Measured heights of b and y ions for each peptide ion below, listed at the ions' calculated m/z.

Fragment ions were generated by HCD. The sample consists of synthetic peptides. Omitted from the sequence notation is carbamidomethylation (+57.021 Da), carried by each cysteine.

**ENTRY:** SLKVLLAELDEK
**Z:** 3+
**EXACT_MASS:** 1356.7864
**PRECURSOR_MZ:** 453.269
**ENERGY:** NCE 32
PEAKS
* 147.11|480 (y(1))
* 201.12|130 (b(2))
* 252.64|30 (y(4)^2+)
* 271.19|10 (b(5)^2+)
* 276.16|780 (y(2))
* 329.22|130 (b(3))
* 352.68|20 (y(6)^2+)
* 391.18|550 (y(3))
* 428.29|500 (b(4))
* 504.27|740 (y(4))
* 541.37|1000 (b(5))
* 541.83|50 (b(10)^2+)
* 579.34|30 (y(10)^2+)
* 633.31|620 (y(5))
* 654.45|360 (b(6))
* 704.35|840 (y(6))
* 725.49|120 (b(7))
* 817.43|90 (y(7))
* 854.53|30 (b(8))
* 930.51|60 (y(8))
* 1029.58|30 (y(9))
* 1082.65|30 (b(10))

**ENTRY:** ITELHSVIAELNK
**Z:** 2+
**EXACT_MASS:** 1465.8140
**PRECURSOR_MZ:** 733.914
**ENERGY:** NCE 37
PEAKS
* 147.11|490 (y(1))
* 215.14|430 (b(2))
* 261.16|1000 (y(2))
* 341.18|50 (b(6)^2+)
* 344.18|320 (b(3))
* 374.24|430 (y(3))
* 437.26|250 (y(8)^2+)
* 447.26|20 (b(8)^2+)
* 457.27|90 (b(4))
* 503.28|170 (y(4))
* 505.79|230 (y(9)^2+)
* 562.33|50 (y(10)^2+)
* 574.32|380 (y(5))
* 594.32|330 (b(5))
* 677.37|90 (y(12)^2+)
* 681.36|420 (b(6))
* 687.40|250 (y(6))
* 780.43|450 (b(7))
* 786.47|170 (y(7))
* 873.50|500 (y(8))
* 893.51|280 (b(8))
* 964.55|200 (b(9))
* 1010.56|310 (y(9))
* 1093.59|230 (b(10))
* 1123.65|50 (y(10))
* 1252.69|30 (y(11))

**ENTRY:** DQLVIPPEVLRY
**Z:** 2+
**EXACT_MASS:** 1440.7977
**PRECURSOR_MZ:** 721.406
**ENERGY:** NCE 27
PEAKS
* 244.09|290 (b(2))
* 357.18|500 (b(3))
* 437.25|90 (y(7)^2+)
* 456.25|520 (b(4))
* 493.79|10 (y(8)^2+)
* 569.33|130 (b(5))
* 776.43|20 (y(6))
* 873.48|1000 (y(7))
* 986.57|340 (y(8))
* 1085.64|120 (y(9))
* 1198.72|40 (y(10))

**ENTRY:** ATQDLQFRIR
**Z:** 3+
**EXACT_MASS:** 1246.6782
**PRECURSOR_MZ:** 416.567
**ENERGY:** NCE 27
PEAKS
* 173.09|100 (b(2))
* 175.12|40 (y(1))
* 288.20|10 (y(2))
* 296.19|30 (y(4)^2+)
* 360.22|50 (y(5)^2+)
* 416.76|340 (y(6)^2+)
* 474.27|450 (y(7)^2+)
* 538.30|1000 (y(8)^2+)
* 588.83|230 (y(9)^2+)

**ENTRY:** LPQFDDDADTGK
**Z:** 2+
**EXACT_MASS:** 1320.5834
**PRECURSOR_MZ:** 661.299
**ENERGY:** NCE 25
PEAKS
* 147.11|10 (y(1))
* 204.13|30 (y(2))
* 211.14|70 (b(2))
* 305.18|110 (y(3))
* 339.20|40 (b(3))
* 420.21|20 (y(4))
* 486.27|20 (b(4))
* 491.25|40 (y(5))
* 556.23|70 (y(10)^2+)
* 601.30|20 (b(5))
* 604.76|1000 (y(11)^2+)
* 606.27|30 (y(6))
* 716.33|10 (b(6))
* 721.30|30 (y(7))
* 831.35|20 (b(7))
* 836.33|60 (y(8))
* 983.40|110 (y(9))
* 1017.42|40 (b(9))
* 1111.45|70 (y(10))
* 1208.51|20 (y(11))

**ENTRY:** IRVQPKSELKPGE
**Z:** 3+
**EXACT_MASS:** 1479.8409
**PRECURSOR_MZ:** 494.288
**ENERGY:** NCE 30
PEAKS
* 148.06|220 (y(1))
* 205.08|10 (y(2))
* 249.16|100 (b(4)^2+)
* 270.19|60 (b(2))
* 297.69|30 (b(5)^2+)
* 302.13|540 (y(3))
* 361.74|80 (b(6)^2+)
* 369.26|60 (b(3))
* 380.20|30 (y(7)^2+)
* 405.25|150 (b(7)^2+)
* 430.23|100 (y(4))
* 444.25|40 (y(8)^2+)
* 469.77|100 (b(8)^2+)
* 492.77|120 (y(9)^2+)
* 497.32|1000 (b(4))
* 526.32|50 (b(9)^2+)
* 543.31|130 (y(5))
* 590.36|350 (b(10)^2+)
* 594.37|30 (b(5))
* 606.34|30 (y(11)^2+)
* 667.40|30 (b(12)^2+)
* 672.36|100 (y(6))
* 722.47|130 (b(6))
* 759.39|440 (y(7))
* 887.48|30 (y(8))
* 938.54|30 (b(8))
* 984.54|20 (y(9))
* 1051.63|50 (b(9))

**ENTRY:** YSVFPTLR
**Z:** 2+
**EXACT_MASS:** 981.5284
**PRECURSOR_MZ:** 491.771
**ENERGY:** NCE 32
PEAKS
* 175.12|100 (y(1))
* 243.66|110 (y(4)^2+)
* 251.10|260 (b(2))
* 288.20|20 (y(2))
* 317.19|50 (y(5)^2+)
* 350.17|40 (b(3))
* 389.25|50 (y(3))
* 486.30|1000 (y(4))
* 633.37|780 (y(5))
* 732.44|530 (y(6))
* 819.47|450 (y(7))

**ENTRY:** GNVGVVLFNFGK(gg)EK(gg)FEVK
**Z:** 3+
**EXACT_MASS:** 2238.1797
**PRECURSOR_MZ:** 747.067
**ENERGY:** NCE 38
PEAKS
* 147.11|200 (y(1))
* 172.07|1000 (b(2))
* 246.18|210 (y(2))
* 271.14|150 (b(3))
* 328.16|110 (b(4))
* 375.22|60 (y(3))
* 427.23|70 (b(5))
* 447.24|50 (y(6)^2+)
* 522.29|160 (y(4))
* 596.82|20 (y(8)^2+)
* 670.35|110 (y(9)^2+)
* 727.38|40 (y(10)^2+)
* 764.43|190 (y(5))
* 800.91|50 (y(11)^2+)
* 857.45|40 (y(12)^2+)
* 893.47|180 (y(6))
* 1135.61|100 (y(7))
* 1192.63|290 (y(8))
* 1339.70|180 (y(9))
* 1453.74|110 (y(10))
* 1600.81|80 (y(11))

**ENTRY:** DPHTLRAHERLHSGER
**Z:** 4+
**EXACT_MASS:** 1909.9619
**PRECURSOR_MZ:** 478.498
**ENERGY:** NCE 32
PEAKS
* 175.12|70 (y(1))
* 213.09|20 (b(2))
* 293.14|10 (y(5)^2+)
* 350.15|20 (b(3))
* 427.73|30 (y(7)^2+)
* 448.22|30 (y(4))
* 487.60|110 (y(12)^3+)
* 492.25|30 (y(8)^2+)
* 521.28|920 (y(13)^3+)
* 560.78|30 (y(9)^2+)
* 566.97|1000 (y(14)^3+)
* 585.27|20 (y(5))
* 596.30|40 (y(10)^2+)
* 599.32|30 (y(15)^3+)
* 698.36|10 (y(6))

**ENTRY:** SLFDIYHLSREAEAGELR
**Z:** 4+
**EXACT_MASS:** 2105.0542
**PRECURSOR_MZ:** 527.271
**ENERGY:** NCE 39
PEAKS
* 175.12|290 (y(1))
* 201.12|470 (b(2))
* 288.20|610 (y(2))
* 348.19|40 (b(3))
* 417.25|10 (y(3))
* 456.57|320 (y(12)^3+)
* 474.27|90 (y(4))
* 510.93|100 (y(13)^3+)
* 515.77|30 (y(9)^2+)
* 545.30|220 (y(5))
* 548.62|50 (y(14)^3+)
* 559.28|370 (y(10)^2+)
* 586.96|90 (y(15)^3+)
* 615.83|800 (y(11)^2+)
* 616.82|180 (b(10)^2+)
* 635.99|60 (y(16)^3+)
* 674.35|90 (y(6))
* 684.35|1000 (y(12)^2+)
* 716.86|10 (b(12)^2+)
* 745.38|110 (y(7))
* 765.89|930 (y(13)^2+)
* 822.43|280 (y(14)^2+)
* 874.43|90 (y(8))
* 879.94|270 (y(15)^2+)